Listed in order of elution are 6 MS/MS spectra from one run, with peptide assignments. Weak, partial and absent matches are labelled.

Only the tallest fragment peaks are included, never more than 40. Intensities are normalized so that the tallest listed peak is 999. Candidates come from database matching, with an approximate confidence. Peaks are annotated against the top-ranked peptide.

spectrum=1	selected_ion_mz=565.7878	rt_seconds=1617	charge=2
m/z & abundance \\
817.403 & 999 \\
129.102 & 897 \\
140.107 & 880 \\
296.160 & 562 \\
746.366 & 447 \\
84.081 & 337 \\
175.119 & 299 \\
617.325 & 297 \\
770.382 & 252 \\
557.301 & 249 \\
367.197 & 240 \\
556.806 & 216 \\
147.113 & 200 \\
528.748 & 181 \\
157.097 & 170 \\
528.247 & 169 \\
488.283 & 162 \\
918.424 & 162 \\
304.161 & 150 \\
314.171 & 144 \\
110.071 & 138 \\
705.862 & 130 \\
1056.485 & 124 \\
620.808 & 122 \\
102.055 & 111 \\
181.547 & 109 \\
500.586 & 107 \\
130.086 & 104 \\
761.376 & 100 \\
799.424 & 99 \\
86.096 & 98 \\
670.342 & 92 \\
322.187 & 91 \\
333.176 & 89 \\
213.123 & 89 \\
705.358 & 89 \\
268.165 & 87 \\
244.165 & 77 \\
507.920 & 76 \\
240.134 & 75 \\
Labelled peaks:
175.119 y1
304.161 y2
488.283 y3
617.325 y4
746.366 y5
817.403 y6
314.171 b2
296.160 b2-H2O
367.197 b3-H2O
102.055 a1
First choice: EK[Propionyl]AEEK[Propionyl]ER, probability 0.90

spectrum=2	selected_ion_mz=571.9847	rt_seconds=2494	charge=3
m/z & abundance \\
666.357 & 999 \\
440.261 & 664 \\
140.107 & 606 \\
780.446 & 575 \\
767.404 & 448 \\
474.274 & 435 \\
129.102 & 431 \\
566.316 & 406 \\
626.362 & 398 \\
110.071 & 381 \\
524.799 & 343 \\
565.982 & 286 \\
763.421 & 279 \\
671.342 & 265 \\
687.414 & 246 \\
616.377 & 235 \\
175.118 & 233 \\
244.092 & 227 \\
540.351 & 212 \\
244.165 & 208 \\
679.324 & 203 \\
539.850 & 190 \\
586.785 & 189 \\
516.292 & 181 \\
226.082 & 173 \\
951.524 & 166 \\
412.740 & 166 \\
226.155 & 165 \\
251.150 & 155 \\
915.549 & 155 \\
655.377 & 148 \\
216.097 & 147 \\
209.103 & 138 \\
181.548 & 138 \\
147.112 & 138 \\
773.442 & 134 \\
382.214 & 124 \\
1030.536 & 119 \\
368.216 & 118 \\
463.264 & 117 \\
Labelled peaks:
175.118 y1
440.261 y4
666.357 y6
767.404 y7
951.524 y8
626.362 b6
763.421 b7
382.214 b7++
474.274 b8++
524.799 b9++
565.982 prec-H2O+++
110.071 imm. H
566.316 prec-H2O+++ iso1
First choice: RAEVLGHK[Propionyl]TPEPAPR, probability 0.40; other, probability 0.60

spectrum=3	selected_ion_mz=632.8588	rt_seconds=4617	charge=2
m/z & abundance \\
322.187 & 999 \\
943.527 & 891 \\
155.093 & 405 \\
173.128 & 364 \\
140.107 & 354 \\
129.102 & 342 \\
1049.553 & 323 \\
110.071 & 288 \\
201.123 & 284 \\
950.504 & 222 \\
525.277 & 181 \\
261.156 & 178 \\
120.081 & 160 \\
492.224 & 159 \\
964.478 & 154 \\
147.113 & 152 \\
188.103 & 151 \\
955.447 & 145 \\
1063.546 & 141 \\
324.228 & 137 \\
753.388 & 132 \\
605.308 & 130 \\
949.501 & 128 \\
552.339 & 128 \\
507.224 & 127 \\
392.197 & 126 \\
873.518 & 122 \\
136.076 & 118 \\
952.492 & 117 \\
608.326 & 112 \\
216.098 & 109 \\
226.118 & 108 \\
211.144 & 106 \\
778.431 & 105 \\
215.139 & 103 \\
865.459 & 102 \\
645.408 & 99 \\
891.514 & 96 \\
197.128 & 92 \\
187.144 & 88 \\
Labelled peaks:
147.113 y1
261.156 y2
392.197 y3
507.224 y4
943.527 y8
322.187 b2
645.408 b5
873.518 b7
129.102 y1-H2O
324.228 internal PLL
552.339 internal PLLID
110.071 imm. H
First choice: HK[Propionyl]PLLIDMNK, probability 0.90

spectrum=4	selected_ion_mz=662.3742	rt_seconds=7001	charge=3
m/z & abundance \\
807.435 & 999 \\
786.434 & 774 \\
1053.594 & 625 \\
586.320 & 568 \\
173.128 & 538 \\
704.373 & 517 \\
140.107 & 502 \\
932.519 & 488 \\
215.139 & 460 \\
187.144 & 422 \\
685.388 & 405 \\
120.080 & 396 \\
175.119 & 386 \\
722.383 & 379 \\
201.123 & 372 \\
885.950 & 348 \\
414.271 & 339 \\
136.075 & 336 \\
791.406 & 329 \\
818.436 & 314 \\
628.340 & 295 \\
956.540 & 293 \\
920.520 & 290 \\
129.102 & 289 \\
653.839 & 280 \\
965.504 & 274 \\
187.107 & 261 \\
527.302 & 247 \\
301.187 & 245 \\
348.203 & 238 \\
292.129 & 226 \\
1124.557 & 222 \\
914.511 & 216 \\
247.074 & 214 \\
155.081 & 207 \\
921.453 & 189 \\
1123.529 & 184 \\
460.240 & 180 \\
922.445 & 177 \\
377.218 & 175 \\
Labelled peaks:
301.187 y3
414.271 y4
586.320 y6
685.388 y7
786.434 y8
956.540 y10
1053.594 y11
527.302 y11++
722.383 b6
932.519 b8
129.102 y1-H2O
704.373 b6-H2O
914.511 b8-H2O
215.139 a2
First choice: EIGTHK[Propionyl]PLPGITVGDIGPK, probability 0.40; other, probability 0.60

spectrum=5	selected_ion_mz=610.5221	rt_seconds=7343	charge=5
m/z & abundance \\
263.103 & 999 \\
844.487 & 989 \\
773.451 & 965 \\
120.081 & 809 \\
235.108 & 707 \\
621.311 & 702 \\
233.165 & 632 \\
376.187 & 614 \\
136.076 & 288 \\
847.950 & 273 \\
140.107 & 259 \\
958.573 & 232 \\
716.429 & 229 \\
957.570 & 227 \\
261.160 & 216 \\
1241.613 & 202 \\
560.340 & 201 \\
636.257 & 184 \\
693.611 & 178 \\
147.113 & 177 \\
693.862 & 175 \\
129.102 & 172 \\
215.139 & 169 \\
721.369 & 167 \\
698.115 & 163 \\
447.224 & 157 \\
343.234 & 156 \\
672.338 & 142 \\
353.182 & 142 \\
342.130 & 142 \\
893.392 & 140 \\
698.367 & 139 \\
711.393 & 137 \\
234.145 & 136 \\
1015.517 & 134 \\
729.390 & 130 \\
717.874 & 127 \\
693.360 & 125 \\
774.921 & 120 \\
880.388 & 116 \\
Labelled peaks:
147.113 y1
343.234 y3
1015.517 y8
1241.613 y10
621.311 y10++
261.160 b2
447.224 b4
847.950 b14++
129.102 y1-H2O
774.921 b13-NH3++
233.165 a2
342.130 internal PED
120.081 imm. F
First choice: FLEGK[Propionyl]IKPHLMSQELPEDWDKQPVK, probability 0.20; FLEGKIK[Propionyl]PHLMSQELPEDWDKQPVK, probability 0.15; other, probability 0.65

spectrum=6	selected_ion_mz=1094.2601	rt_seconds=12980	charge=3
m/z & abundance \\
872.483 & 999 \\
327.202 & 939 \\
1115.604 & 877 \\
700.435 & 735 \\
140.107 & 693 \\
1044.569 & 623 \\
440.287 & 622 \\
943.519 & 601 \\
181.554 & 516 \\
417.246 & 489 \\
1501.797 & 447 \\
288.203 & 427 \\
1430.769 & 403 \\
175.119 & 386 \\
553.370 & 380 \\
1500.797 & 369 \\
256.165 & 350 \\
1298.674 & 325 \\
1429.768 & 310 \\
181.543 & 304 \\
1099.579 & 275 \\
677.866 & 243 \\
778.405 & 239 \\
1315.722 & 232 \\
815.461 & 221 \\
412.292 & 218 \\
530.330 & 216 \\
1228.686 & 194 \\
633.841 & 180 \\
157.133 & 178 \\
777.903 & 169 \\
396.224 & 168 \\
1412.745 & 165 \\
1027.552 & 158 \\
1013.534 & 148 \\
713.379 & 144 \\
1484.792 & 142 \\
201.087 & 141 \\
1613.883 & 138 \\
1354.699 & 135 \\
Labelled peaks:
175.119 y1
288.203 y2
417.246 y3
530.330 y4
700.435 y6
815.461 y7
872.483 y8
943.519 y9
1044.569 y10
1115.604 y11
1228.686 y12
1315.722 y13
1429.768 y14
1500.797 y15
1613.883 y16
256.165 b2
327.202 b3
440.287 b4
553.370 b5
677.866 b13++
713.379 b14++
777.903 b15++
1412.745 y14-NH3
157.133 a1
412.292 a4
201.087 internal AE
778.405 b15++ iso1
1430.769 y14 iso1
1501.797 y15 iso1
First choice: [Propionyl]-KAAIISAEGDSK[Propionyl]AAELIANSLATAGDGLIELR, probability 0.65; K[Propionyl]AAIISAEGDSK[Propionyl]AAELIANSLATAGDGLIELR, probability 0.25

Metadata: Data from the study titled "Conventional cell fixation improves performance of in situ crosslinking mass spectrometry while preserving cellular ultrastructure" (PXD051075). Species in the dataset: Escherichia coli and Homo sapiens. Proteins were subjected to digestion with trypsin. Data were collected with HCD fragmentation on Orbitrap Eclipse.